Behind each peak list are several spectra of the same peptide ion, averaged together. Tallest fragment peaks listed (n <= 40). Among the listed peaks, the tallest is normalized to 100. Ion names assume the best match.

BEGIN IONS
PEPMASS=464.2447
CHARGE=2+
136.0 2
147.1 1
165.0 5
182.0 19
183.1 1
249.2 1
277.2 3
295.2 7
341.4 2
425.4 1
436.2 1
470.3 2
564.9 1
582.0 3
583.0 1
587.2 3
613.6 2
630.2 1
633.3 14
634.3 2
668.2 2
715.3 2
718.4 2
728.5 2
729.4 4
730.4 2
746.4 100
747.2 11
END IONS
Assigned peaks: 182.0 y1, 295.2 y2, 587.2 y4, 470.3 b4, 633.3 b5, 746.4 b6, 165.0 y1-NH3, 277.2 y2-H2O, 729.4 b6-NH3, 718.4 a6, 136.0 imm Y, 634.3 b5 iso1, 730.4 b6-NH3 iso1
Candidates:
1. LVQEYLY | almost certain
Modified residues: none
Calculated mass: 926.4749 Da
Bond coverage: 4 of 6
Protein's organism: Escherichia coli

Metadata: Derived from Escherichia coli. Precursor fragmentation: CID. Expect fragment mass errors of up to 0.5 m/z.